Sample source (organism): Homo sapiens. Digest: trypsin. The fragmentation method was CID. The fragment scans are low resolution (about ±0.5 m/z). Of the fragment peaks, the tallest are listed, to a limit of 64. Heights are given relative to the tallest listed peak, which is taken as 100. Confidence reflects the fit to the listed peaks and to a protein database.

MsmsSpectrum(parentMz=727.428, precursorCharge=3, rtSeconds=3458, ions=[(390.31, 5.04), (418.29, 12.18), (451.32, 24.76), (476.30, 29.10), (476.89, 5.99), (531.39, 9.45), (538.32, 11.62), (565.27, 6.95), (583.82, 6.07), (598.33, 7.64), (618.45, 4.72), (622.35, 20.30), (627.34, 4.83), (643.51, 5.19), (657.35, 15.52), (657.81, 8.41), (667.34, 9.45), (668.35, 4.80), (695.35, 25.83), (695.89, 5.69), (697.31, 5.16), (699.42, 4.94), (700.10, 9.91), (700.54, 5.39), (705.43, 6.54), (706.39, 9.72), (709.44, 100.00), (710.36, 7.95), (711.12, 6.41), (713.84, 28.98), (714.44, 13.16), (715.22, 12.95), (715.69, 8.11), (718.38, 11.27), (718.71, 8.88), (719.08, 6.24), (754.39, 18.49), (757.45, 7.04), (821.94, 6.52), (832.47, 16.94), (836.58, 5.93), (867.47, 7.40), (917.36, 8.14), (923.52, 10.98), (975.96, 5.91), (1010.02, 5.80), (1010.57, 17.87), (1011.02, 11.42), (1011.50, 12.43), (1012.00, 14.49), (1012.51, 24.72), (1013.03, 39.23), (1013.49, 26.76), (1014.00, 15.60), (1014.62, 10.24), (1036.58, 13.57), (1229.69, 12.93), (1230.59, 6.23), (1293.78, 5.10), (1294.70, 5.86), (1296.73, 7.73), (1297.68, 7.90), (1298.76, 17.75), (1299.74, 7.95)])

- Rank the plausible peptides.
  #1 (tmtpro)-K(tmtpro)VDTGGFLSESK(tmtpro) [0.99]

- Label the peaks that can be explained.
  451.32 = y(1), 476.30 = b(3) 2+, 538.32 = y(2), 583.82 = b(6) 2+, 657.35 = b(7) 2+, 667.34 = y(3), 668.35 = y(3) M+1, 709.44 = a(1), 754.39 = y(4), 757.45 = b(9) 2+, 821.94 = b(10) 2+, 836.58 = b(2), 867.47 = y(5), 923.52 = a(3), 1229.69 = y(9), 1230.59 = y(9) M+1, 1296.73 = b(7)-NH3, 1297.68 = b(7)-NH3 M+1

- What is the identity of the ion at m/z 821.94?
  At m/z 821.94: b(10) 2+, corresponding to the first 10 residues (KVDTGGFLSE), charge 2+.

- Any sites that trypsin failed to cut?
  Yes; the enzyme missed 1, after K1.

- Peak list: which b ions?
  b2, b3, b6, b7, b9 and b10.